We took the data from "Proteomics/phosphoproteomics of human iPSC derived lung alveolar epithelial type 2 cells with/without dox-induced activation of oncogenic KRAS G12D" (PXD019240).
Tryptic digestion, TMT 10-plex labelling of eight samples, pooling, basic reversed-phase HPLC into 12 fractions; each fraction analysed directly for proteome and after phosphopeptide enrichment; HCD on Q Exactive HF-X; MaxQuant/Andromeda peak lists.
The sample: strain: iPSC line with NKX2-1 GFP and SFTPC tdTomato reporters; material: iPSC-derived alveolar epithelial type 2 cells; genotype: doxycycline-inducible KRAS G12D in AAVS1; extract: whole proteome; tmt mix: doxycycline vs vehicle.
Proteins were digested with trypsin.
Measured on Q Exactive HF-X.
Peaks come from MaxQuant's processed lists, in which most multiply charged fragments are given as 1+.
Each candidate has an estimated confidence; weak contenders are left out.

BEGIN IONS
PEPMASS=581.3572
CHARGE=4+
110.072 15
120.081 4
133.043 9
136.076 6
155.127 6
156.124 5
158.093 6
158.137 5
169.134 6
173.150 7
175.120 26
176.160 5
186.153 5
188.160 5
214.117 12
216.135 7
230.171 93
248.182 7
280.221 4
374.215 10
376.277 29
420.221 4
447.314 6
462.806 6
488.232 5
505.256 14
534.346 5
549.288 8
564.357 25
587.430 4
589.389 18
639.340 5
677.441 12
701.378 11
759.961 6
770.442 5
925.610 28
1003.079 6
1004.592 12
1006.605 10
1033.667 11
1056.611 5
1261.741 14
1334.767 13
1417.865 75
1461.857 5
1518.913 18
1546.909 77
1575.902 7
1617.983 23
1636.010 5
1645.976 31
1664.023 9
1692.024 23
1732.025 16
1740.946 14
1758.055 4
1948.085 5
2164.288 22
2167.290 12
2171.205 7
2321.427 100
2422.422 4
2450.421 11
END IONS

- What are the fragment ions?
  230.171 (tag ion); 376.277 (y1); 564.357 (y3); 587.430 (b1); 677.441 (y4); 1417.865 (b6); 1518.913 (a7); 1546.909 (b7); 1617.983 (a8); 1645.976 (b8)

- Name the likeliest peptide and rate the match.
  [TMT6plex]-K[TMT6plex]QK[TMT6plex]TEDEVLTSK[TMT6plex]
Confidence: 99%
Competing matches: none in contention

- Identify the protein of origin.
  Telomerase RNA component interacting RNase (TRIR, Q9BQ61), residues 135 to 146.

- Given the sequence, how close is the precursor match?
  theoretical_mz=581.3567; error=+0.8 ppm.